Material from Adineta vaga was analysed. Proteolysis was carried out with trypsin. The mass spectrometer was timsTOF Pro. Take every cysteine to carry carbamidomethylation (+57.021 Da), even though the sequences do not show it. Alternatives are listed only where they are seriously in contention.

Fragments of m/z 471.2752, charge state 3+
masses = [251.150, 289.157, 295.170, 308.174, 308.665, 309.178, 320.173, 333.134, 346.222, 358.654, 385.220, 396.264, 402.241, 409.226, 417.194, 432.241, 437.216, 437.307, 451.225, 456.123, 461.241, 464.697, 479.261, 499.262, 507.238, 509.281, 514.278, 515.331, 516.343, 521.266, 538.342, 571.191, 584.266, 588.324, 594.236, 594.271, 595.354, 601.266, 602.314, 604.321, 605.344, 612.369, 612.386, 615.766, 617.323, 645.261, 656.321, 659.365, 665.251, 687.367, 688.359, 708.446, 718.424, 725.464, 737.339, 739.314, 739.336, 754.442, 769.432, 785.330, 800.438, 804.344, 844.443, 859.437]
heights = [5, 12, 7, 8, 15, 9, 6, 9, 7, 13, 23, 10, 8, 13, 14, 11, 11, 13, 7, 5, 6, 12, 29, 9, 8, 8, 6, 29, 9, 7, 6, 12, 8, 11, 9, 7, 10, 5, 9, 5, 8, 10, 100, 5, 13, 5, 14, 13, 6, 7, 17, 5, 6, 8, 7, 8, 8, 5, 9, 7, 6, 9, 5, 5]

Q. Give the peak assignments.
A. {"y2 +NR": 289.157, "y3 +L": 402.241, "y4 +L": 515.331, "y5 +P": 612.386, "y6 +L": 725.464, "b2 +HI": 251.150, "b4 +ID": 479.261, "b5(2+) +H": 308.665, "b6 +A": 687.367, "b7 +L": 800.438, "y3-17": 385.220, "y5-17": 595.354, "y6-17": 708.446, "b3-18": 346.222, "a6": 659.365, "internal IDHA": 437.216}

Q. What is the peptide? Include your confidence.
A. {"HIIDHALPLLNR": 0.99}

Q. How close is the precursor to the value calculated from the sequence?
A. Error in ppm: -4.1 (calculated m/z 471.2771).

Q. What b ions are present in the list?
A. b2, b4, b5, b6 and b7.